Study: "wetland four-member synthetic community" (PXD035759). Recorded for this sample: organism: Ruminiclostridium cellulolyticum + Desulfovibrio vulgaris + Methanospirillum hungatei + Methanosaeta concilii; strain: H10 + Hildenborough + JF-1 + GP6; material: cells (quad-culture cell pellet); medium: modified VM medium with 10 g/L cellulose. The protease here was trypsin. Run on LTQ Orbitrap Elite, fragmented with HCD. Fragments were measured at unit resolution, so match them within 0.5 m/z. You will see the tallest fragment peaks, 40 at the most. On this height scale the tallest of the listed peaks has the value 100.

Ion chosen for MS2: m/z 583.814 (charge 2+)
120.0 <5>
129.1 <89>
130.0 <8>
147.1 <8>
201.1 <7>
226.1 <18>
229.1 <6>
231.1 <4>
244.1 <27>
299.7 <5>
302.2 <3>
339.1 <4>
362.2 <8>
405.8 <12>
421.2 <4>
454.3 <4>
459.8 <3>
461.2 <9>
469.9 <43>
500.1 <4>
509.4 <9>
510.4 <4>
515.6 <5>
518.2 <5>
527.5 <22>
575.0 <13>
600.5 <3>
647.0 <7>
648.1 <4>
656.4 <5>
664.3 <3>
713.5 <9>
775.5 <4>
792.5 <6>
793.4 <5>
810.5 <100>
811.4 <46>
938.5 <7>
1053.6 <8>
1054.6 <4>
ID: IDKPGFFSQK - 99%
Modifications: none; Formula: C55H83N13O15; Matched intensity: 77%; Bonds covered: 8 of 9; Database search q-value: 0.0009; Source protein: Extracellular solute-binding protein family 1 (Ccel_2112, B8I424); Protein positions: 372-381; Observed mass: 1165.613 Da; Termini: one end was not made by the enzyme; Residues whose order the peaks leave open: S8-Q9
Labelled peaks:
120.0 <5> imm F
129.1 <89> y1-H2O
130.0 <8> ?
147.1 <8> y1
201.1 <7> a2
226.1 <18> ?
229.1 <6> b2
231.1 <4> ?
244.1 <27> ?
299.7 <5> ?
302.2 <3> ?
339.1 <4> b3-H2O
362.2 <8> y3
405.8 <12> y7^2+
421.2 <4> ?
454.3 <4> b4
459.8 <3> ?
461.2 <9> ?
469.9 <43> y8^2+
500.1 <4> ?
509.4 <9> y4
510.4 <4> y4 isotope
515.6 <5> ?
518.2 <5> ?
527.5 <22> y9^2+
575.0 <13> prec-H2O^2+
600.5 <3> ?
647.0 <7> ?
648.1 <4> ?
656.4 <5> y5
664.3 <3> ?
713.5 <9> y6
775.5 <4> ?
792.5 <6> y7-H2O
793.4 <5> ?
810.5 <100> y7
811.4 <46> y7 isotope
938.5 <7> y8
1053.6 <8> y9
1054.6 <4> y9 isotope